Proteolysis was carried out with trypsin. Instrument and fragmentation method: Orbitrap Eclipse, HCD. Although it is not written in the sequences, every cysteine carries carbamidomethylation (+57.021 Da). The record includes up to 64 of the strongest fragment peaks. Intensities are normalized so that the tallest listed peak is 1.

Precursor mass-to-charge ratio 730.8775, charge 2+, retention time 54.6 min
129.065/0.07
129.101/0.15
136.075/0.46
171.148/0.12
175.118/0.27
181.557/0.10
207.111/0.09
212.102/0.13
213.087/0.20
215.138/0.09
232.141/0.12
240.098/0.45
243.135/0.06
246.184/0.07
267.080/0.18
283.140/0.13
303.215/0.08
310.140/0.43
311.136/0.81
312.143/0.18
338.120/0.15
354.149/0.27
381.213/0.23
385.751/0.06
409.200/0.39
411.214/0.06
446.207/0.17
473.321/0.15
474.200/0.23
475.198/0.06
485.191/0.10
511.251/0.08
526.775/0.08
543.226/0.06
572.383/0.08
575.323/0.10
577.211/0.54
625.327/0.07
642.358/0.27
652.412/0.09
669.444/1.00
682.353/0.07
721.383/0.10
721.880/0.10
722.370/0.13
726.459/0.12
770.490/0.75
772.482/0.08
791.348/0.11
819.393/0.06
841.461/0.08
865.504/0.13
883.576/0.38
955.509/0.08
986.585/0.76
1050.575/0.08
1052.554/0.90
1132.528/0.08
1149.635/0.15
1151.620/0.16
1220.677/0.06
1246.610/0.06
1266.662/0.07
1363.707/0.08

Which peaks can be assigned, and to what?
| m/z | ion |
|---|---|
| 175.12 | y1 +R |
| 232.14 | y2 +G |
| 642.36 | y6 |
| 841.46 | y8 +AQ |
| 955.51 | y9 +N |
| 1052.55 | y10 +P |
| 526.78 | y10 2+ |
| 1151.62 | y11 +V |
| 1266.66 | y12 +D |
| 1363.71 | y13 +P |
| 682.35 | y13 2+ |
| 310.14 | b3 +PPD |
| 409.20 | b4 +V |
| 819.39 | b8 |
| 625.33 | y6-NH3 |
| 381.21 | a4 |
| 721.88 | prec-H2O 2+ |
| 722.37 | prec-NH3 2+ |
| 283.14 | internal PNA |

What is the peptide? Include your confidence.
PPDVPNAQPALEGR
Reliability: almost certain
Next best: none

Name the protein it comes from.
Complement decay-accelerating factor (CD55, P08174), residues 39 to 52.